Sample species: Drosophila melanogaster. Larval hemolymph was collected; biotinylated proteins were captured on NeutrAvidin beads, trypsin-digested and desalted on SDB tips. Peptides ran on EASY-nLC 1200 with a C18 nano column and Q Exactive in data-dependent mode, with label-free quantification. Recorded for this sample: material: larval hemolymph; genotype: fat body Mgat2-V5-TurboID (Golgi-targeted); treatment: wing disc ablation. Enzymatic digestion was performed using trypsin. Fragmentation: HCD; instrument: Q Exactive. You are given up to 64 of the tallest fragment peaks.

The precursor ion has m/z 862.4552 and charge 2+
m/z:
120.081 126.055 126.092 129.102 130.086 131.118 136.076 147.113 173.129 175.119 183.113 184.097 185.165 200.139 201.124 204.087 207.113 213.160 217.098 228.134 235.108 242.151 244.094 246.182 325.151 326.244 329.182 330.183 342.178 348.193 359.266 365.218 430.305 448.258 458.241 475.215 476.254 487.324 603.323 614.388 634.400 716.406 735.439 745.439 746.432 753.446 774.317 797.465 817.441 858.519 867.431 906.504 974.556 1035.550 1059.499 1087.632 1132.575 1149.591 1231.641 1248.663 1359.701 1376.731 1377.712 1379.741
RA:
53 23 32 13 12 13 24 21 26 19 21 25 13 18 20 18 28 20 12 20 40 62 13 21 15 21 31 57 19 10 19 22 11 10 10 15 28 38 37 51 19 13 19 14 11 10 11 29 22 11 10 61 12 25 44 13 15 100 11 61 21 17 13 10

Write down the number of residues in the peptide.
The peptide has 16 residues.

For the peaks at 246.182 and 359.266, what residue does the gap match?
The distance between the peaks is 113.084, which fits the residue mass of leucine or isoleucine (L/I), 113.084.

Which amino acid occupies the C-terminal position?
K = lysine.

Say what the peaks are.
ion	m/z
y(11)	1149.591
internal IQ	242.151
y(9)	906.504
y(12)	1248.663
b(3)-H2O	330.183
imm F	120.081
b(2)	235.108
y(5)	487.324
internal SIQ	329.182
b(4)	476.254
a(2)	207.113
internal SI-CO	173.129
y(10)	1035.550
y(1)	147.113
internal SI-H2O	183.113
y(13)-NH3	1359.701
y(2)	246.182
internal LV	213.160
internal SI	201.124
internal QV	228.134
internal QVN	342.178
y(3)	359.266
y(6)	634.400
y(7)	735.439
internal QV-CO	200.139
y(13)	1376.731
y(11)-NH3	1132.575
internal LV-CO	185.165
internal NE	244.094
y(1)-H2O	129.102
y(1)-NH3	130.086
b(2)-H2O	217.098
y(12)-NH3	1231.641
y(4)	430.305
b(3)	348.193
a(4)	448.258
b(4)-H2O	458.241

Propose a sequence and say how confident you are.
FSIQVNEGNTFGALVK (0.99)

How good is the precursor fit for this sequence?
Calculated m/z 862.4543 implies an error of +1.0 ppm.